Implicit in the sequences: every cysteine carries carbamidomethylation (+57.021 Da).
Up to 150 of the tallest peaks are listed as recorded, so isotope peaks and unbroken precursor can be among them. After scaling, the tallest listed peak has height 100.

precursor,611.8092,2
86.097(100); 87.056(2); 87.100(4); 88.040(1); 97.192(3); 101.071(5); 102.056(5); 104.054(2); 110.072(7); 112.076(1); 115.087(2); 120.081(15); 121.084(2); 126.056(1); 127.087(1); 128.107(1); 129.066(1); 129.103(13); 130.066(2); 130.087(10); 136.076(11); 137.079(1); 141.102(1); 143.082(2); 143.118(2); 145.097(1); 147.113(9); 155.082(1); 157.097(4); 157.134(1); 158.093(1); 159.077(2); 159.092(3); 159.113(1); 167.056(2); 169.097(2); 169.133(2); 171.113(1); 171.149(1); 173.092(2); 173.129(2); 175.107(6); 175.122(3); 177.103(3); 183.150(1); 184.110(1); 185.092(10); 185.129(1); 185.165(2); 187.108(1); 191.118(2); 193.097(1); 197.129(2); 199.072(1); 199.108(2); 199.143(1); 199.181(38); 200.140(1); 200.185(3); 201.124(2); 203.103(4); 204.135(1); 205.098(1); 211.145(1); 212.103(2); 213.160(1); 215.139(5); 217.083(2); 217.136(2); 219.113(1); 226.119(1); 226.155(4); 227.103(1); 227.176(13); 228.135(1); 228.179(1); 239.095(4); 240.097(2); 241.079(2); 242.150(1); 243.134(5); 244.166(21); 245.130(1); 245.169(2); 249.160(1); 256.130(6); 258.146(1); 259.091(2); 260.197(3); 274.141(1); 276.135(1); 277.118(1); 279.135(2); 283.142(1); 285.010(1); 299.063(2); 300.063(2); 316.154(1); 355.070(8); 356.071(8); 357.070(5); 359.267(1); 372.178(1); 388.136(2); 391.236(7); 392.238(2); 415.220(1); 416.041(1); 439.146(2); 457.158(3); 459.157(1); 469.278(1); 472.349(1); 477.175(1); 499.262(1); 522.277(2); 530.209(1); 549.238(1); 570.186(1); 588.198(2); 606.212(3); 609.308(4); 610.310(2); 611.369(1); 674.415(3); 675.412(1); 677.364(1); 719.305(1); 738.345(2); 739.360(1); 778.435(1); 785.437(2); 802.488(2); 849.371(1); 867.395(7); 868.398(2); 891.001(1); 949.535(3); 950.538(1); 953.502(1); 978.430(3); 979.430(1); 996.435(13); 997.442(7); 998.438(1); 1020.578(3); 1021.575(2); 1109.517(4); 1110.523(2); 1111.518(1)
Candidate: ILEEESMFPK
How sure: secure
PTMs: none
Formula: C55H87N11O18S
Mass error: +7.1 ppm
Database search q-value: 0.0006
Assigned peaks: {"147.113": "y1", "244.166": "y2", "391.236": "y3", "522.277": "y4", "609.308": "y5", "738.345": "y6", "867.395": "y7", "996.435": "y8", "1109.517": "y9", "227.176": "b2", "129.103": "y1-H2O", "130.087": "y1-NH3", "226.155": "y2-H2O", "978.430": "y8-H2O", "199.181": "a2", "199.072": "internal ES-H2O", "215.139": "internal LE-CO", "217.083": "internal ES", "217.136": "internal FP-CO", "243.134": "internal LE", "245.130": "internal FP", "259.091": "internal EE", "372.178": "internal LEE", "388.136": "internal EEE", "86.097": "L/I immonium", "102.056": "E immonium", "104.054": "M immonium", "120.081": "F immonium", "87.100": "L/I immonium M+1", "121.084": "F immonium M+1", "200.185": "a2 M+1", "228.179": "b2 M+1", "245.169": "y2 M+1", "392.238": "y3 M+1", "610.310": "y5 M+1", "868.398": "y7 M+1", "979.430": "y8-H2O M+1", "997.442": "y8 M+1", "998.438": "y8 M+2", "1110.523": "y9 M+1", "1111.518": "y9 M+2"}

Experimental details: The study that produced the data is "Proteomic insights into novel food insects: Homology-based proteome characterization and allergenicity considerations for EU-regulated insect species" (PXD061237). Six edible insect species were profiled by nanoflow LC-MS/MS to build homology-based protein databases and detect allergens. The design compares species rather than treatments. Sample conditions: material: dried whole insect powder. The digesting enzyme was trypsin. Mass spectrometer: Q Exactive HF.